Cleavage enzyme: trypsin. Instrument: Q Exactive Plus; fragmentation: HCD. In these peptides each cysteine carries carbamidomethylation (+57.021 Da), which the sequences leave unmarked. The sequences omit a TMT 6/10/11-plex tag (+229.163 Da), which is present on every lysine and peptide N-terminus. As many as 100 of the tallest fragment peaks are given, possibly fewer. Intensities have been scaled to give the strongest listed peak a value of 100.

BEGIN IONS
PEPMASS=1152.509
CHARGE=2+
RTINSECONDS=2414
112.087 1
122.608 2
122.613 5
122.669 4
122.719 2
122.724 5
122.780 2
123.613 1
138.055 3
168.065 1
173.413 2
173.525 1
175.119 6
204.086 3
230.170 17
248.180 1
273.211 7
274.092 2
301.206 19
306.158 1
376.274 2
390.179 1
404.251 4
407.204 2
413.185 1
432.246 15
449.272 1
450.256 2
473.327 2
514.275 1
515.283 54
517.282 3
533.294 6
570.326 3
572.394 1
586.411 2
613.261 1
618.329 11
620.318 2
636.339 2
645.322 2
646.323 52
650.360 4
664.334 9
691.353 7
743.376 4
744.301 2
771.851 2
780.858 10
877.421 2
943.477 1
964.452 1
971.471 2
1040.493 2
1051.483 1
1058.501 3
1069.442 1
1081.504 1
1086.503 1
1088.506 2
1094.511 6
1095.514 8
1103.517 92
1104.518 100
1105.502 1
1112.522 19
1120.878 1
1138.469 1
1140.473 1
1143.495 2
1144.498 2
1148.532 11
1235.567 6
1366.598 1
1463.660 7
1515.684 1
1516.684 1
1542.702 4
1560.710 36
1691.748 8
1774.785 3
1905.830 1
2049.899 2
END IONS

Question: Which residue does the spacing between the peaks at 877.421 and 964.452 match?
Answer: The gap comes to 87.031. The residue that fits is serine (S), residue mass 87.032.

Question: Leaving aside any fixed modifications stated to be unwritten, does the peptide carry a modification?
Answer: Yes, it carries phosphorylation on T3.

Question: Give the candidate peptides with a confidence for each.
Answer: AMT[Phospho]MPPMSPSSGEAGGVTMR
Conf.: very high
Competing matches: none

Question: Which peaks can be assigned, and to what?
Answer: prec-H3PO4²⁺ = 1103.517 | b3-H3PO4 = 515.283 | b4-H3PO4 = 646.323 | y16 = 1560.710 | b1 = 301.206 | whole tag = 230.170 | b2 = 432.246 | y12 = 1148.532 | y16²⁺ = 780.858 | y17 = 1691.748 | y15 = 1463.660 | y7 = 691.353 | a1 = 273.211 | y13 = 1235.567 | y1 = 175.119 | a2 = 404.251 | y16-H2O = 1542.702 | b5-H3PO4 = 743.376 | b8-H3PO4 = 1058.501 | y18-H3PO4 = 1774.785 | b4 = 744.301 | y6 = 620.318 | y3 = 407.204 | y9 = 877.421 | y16-H2O²⁺ = 771.851 | b7-H3PO4 = 971.471 | prec-H2O²⁺ = 1143.495 | y2 = 306.158 | internal PPMS = 413.185 | y19-H3PO4 = 1905.830 | y10 = 964.452 | y14 = 1366.598 | Imm-R-NH3 = 112.087 | b3 = 613.261 | y3-NH3 = 390.179 | y11 = 1051.483 | b8-H2O = 1138.469 | b13-H3PO4 isotope = 1516.684 | b13-H3PO4 = 1515.684 | b7 = 1069.442

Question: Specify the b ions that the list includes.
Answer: b1, b2, b3, b4 and b7.

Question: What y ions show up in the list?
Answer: y1, y2, y3, y6, y7, y9, y10, y11, y12, y13, y14, y15, y16 and y17.